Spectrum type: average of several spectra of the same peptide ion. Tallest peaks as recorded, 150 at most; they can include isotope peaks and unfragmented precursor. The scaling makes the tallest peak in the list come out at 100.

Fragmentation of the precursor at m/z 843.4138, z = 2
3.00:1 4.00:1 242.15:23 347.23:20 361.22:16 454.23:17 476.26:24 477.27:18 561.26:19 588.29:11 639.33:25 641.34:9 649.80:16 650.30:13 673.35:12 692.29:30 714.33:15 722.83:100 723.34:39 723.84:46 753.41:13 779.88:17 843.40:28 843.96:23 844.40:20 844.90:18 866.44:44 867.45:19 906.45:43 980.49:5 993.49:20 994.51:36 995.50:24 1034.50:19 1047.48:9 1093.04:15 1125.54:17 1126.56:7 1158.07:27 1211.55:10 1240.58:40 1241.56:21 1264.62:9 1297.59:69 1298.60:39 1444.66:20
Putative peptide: AGIFGN(deam)MQNLYETVK (0.99)
Theoretical neutral mass: 1684.8131 Da
Intensity explained: 66%
Order not fixed by the main ion series: A1-I3, N9-L10, T13-K15
What each peak is: 347.23 [y3+], 476.26 [y4+], 639.33 [y5+], 866.44 [y7+], 994.51 [y8+], 1125.54 [y9+], 1240.58 [y10+], 1297.59 [y11+], 1444.66 [y12+], 722.83 [y12++], 242.15 [b3+], 561.26 [b6+], 692.29 [b7+], 1047.48 [b10+], 843.40 [precursor++], 723.34 [y12++ M+1], 723.84 [y12++ M+2], 867.45 [y7+ M+1], 995.50 [y8+ M+1], 1126.56 [y9+ M+1], 1241.56 [y10+ M+1], 1298.60 [y11+ M+1]

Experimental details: organism=Zea mays. Ion dissociation was performed by CID.